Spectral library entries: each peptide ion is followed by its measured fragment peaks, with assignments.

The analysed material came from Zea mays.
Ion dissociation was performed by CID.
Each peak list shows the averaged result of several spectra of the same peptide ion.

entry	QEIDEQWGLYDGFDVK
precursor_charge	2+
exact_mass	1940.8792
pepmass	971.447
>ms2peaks
  962.923: 100% precursor-NH3++
  1013.476: 63% y9+
  962.430: 57% precursor-H2O++
  565.289: 41% y5+
  598.227: 40% b5-NH3+
  680.320: 37% y6+
  843.384: 30% y7+
  642.296: 26%
  615.247: 24% b5+
  1187.551: 24%
  1088.483: 23%
  1199.554: 23% y10+
  912.365: 20% b7-NH3+
  855.430: 20%
  371.183: 20% b3+
  726.282: 20% b6-NH3+
  854.450: 20%
  625.277: 19%
  468.202: 19% b4-H2O+
  850.889: 18%
  988.414: 18%
  866.929: 17%
  961.444: 16%
  258.104: 16% b2+
  954.422: 16%
  637.292: 16%
  1087.480: 16%
  801.328: 15%
  866.924: 15%
  702.308: 14%
  759.323: 14%
  962.385: 14%
  770.401: 13%
  995.489: 13% y9-H2O+
  524.208: 13%
  1240.557: 13%
  845.401: 13%
  725.297: 12% b6-H2O+
  850.392: 12%
  743.317: 12% b6+
  1186.542: 12%
  949.922: 12%
  879.412: 12%
  751.288: 12%
  755.388: 12%
  953.446: 12%
  518.245: 11%
  837.421: 11%
  880.430: 11%
  727.296: 11% b6-NH3+ M+1
  956.463: 11% y8+
  345.140: 10%
  881.422: 10%
  702.364: 10%
  415.172: 10%
  990.406: 10%
  878.407: 10%
  1181.491: 10%
  863.363: 10%
  254.142: 10%
  906.413: 10%
  709.259: 9%
  756.375: 9%
  1070.531: 9%
Certainty: 99%

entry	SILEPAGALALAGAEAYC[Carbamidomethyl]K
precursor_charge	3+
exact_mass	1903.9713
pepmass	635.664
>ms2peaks
  798.333: 100% y7+
  869.375: 59% y8+
  739.385: 39% b8+
  923.502: 32% b10+
  670.277: 30% y5+
  982.457: 26% y9+
  307.138: 24% y2+
  410.235: 23% PAGAL internal
  1053.493: 23% y10+
  541.232: 19% y4+
  741.310: 16% y6+
  481.270: 15% PAGALA internal
  453.272: 15%
  297.146: 14% PAGA internal
  492.198: 13%
  443.243: 12% b4+
  668.347: 12% b7+
  721.380: 11% b8-H2O+
  608.292: 10%
  314.202: 8% b3+
  337.148: 8%
  610.308: 8% y12-H2O++
  595.355: 8%
  464.202: 6%
Certainty: 99%

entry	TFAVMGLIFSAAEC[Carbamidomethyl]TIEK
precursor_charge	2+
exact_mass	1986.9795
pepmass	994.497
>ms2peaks
  833.450: 100% b8+
  1155.516: 96% y10+
  720.368: 75% b7+
  702.364: 73% b7-H2O+
  692.371: 62% a7+
  1008.450: 55% y9+
  320.155: 53% b3+
  1156.534: 49% y10+ M+1
  850.390: 46% y7+
  419.223: 45% b4+
  967.697: 42%
  921.425: 41% y8+
  607.281: 40% b6+
  474.275: 38%
  649.323: 37%
  980.513: 35% b9+
  481.241: 34%
  970.487: 34%
  850.374: 31%
  1042.805: 31%
  951.029: 31%
  457.238: 30%
  621.312: 29%
  805.460: 29% a8+
  1067.540: 28% b10+
  545.735: 28%
  1131.165: 27%
  1000.120: 27%
  1074.481: 26%
  636.347: 26%
  850.413: 26%
  652.307: 25%
  617.223: 24%
  249.118: 24% b2+
  743.331: 23%
  580.290: 22%
  996.252: 22%
  1181.549: 22%
  862.354: 22%
  908.154: 22%
  1091.568: 21%
  442.204: 21%
  870.434: 21% y16++
  852.398: 21%
  850.474: 21%
  397.206: 21%
  1057.596: 20%
  842.469: 19%
  467.224: 19%
  1570.752: 19%
  221.122: 19% a2+
  566.288: 18%
  871.425: 18%
  1269.621: 18%
  1221.534: 18%
  913.411: 18%
  412.288: 18%
  886.350: 18%
  656.351: 17%
  573.300: 17%
  692.844: 17%
  707.072: 17%
  987.100: 17%
  941.435: 17%
Certainty: 99%